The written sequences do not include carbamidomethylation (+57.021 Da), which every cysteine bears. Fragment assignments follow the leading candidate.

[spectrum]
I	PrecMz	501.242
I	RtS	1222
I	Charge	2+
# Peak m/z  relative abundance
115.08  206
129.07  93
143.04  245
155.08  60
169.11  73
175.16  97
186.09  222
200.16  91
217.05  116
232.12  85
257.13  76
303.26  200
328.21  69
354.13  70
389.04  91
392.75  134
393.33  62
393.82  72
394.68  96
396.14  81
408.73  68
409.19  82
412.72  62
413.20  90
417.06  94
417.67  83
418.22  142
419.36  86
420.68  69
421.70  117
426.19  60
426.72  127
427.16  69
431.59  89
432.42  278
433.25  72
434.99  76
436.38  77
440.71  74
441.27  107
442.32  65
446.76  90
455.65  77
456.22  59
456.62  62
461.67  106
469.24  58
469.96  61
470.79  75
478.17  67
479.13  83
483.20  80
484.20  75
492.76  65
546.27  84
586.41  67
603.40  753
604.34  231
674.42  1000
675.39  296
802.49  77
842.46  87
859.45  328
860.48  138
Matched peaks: b2 at 129.07; y1 at 175.16; b3 at 200.16; b4 at 257.13; y2 at 303.26; b5 at 328.21; y3-H2O at 413.20; b7 at 456.22; y4 at 546.27; y5-NH3 at 586.41; y5 at 603.40; y5 isotope at 604.34; y6 at 674.42; y6 isotope at 675.39; y8 at 802.49
Peptide: AGAGAAGDQQR
Chance of being right: 98%
Monoisotopic mass: 1000.4686 Da | Matched intensity: 40% | Protein match: RAP domain-containing protein (CHLRE_13g588201v5, A0A2K3D0X0) | Position in protein: 572-582 | Taxon: Chlamydomonas reinhardtii

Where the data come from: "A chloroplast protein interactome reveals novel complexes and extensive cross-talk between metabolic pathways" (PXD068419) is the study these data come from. The sample originates from Chlamydomonas reinhardtii. Recorded for this sample: material: cells; genotype: expressing Venus-3xFLAG-tagged chloroplast protein; treatment: anti-FLAG affinity purification; medium: TP medium, air bubbling, 150 umol photons m-2 s-1 light; extract: FLAG pull-down eluate, in-gel tryptic digest. The enzyme used for digestion was trypsin. Tandem mass spectra were obtained on Orbitrap Fusion Lumos. Expect fragment mass errors of up to 0.5 m/z.